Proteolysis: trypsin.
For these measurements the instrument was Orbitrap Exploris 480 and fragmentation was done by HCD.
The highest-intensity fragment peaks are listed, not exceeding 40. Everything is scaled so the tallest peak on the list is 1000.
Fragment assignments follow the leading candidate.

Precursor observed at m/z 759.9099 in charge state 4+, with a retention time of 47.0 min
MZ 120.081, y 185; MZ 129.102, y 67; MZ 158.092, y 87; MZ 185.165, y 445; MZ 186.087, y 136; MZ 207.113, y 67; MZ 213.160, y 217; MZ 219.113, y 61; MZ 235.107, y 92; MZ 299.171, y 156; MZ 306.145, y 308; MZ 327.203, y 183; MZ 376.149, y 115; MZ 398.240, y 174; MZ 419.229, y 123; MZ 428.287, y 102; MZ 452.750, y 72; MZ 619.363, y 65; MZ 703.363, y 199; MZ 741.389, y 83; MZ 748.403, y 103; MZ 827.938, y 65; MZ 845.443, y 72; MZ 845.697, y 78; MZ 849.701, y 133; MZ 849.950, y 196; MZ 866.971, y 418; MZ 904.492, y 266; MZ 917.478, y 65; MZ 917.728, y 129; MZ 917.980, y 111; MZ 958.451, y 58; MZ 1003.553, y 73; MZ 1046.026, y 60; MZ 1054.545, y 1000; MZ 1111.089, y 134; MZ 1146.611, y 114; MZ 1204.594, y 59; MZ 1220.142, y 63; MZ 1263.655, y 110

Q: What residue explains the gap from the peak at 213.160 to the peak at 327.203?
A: The gap comes to 114.043. The residue that fits is asparagine (N), residue mass 114.043.

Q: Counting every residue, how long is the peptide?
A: Residue count: 27.

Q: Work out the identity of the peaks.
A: y5 at 619.363, y6 +E at 748.403, y8 +GV at 904.492, y8^2 at 452.750, y9 +V at 1003.553, y15^2 at 866.971, y18^2 +PYD at 1054.545, y18^3 at 703.363, y19^2 +L at 1111.089, y20^2 +A at 1146.611, y21^2 +F at 1220.142, y22^2 +S at 1263.655, b2 +LV at 213.160, b3 +N at 327.203, b4 +A at 398.240, y1-H2O at 129.102, y18-NH3^2 at 1046.026, a2 at 185.165, NA-CO internal at 158.092, NA internal at 186.087, SF-CO internal at 207.113, FA internal at 219.113, SF internal at 235.107, NAL internal at 299.171, SFA internal at 306.145, PYD internal at 376.149, ALSF internal at 419.229, imm. F at 120.081

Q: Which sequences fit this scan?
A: LVNALSFALPYDPKDLEFVGVEVKNMK
Confidence in the match: confident, 99%

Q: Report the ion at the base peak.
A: Ion: y18^2. m/z: 1054.545. Corresponds to the last 18 residues (PYDPKDLEFVGVEVKNMK), charge 2+.